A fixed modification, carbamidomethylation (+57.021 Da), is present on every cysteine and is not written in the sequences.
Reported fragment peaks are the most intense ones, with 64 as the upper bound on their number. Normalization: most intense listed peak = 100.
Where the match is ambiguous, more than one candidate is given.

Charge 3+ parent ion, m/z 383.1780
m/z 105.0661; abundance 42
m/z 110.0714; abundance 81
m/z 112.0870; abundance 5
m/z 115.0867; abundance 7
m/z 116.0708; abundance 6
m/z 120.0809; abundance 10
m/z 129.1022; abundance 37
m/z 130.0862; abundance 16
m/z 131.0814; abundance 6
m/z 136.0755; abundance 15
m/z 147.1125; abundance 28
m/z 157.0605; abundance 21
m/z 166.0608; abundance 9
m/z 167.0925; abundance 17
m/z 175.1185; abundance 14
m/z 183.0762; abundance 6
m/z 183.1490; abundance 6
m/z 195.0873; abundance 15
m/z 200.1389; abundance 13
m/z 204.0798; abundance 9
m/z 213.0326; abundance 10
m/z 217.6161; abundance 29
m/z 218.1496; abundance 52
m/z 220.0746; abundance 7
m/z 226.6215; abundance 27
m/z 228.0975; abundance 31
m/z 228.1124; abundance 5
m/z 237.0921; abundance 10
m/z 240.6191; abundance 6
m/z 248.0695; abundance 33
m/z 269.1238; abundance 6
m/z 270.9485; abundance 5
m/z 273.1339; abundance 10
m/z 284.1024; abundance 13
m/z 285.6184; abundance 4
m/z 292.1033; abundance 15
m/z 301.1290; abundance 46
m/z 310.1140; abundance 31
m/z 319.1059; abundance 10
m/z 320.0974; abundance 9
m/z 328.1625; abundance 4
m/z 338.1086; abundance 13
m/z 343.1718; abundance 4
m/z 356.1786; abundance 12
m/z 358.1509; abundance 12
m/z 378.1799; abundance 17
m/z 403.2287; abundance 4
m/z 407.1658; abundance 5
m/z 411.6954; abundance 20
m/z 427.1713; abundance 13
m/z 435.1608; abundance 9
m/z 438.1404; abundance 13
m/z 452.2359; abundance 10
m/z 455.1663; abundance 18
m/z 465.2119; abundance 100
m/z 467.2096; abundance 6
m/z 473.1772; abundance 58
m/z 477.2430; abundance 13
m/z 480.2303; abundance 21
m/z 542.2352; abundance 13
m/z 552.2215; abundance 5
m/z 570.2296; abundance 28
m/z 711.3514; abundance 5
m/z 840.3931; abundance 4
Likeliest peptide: YHGDPISCAK
Estimated probability: 99%
Not ruled out: -
PTMs: only the fixed ones | Error: -0.5 ppm | Share of listed intensity explained: 60% | Cleavages seen: 8 of 9 | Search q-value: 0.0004 | Protein match: Complement C1s-1 subcomponent (C1s1, Q8CG14) | Protein's organism: Mus musculus | Measured neutral mass: 1146.512 Da
Explained peaks: imm(H) at 110.0714, y1-H2O+ at 129.1022, y1-NH3+ at 130.0862, imm(Y) at 136.0755, y1+ at 147.1125, internal-HG-CO at 167.0925, internal-HG at 195.0873, y2-H2O+ at 200.1389, y2+ at 218.1496, internal-SC-CO at 220.0746, b4++ at 237.0921, internal-SC at 248.0695, a2+ at 273.1339, b5++ at 285.6184, b2+ at 301.1290, internal-HGD at 310.1140, internal-SCA at 319.1059, b3+ at 358.1509, y3+ at 378.1799, internal-HGDP at 407.1658, b4-H2O+ at 455.1663, y4+ at 465.2119, b4+ at 473.1772, a5+ at 542.2352, b5-H2O+ at 552.2215, b5+ at 570.2296

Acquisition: Organism: Mus musculus. Sample conditions: strain: CD1; material: plasma; extract: heparin-bound fraction; health: normal pancreas. Proteolytic enzyme: trypsin. Instrument: Q Exactive.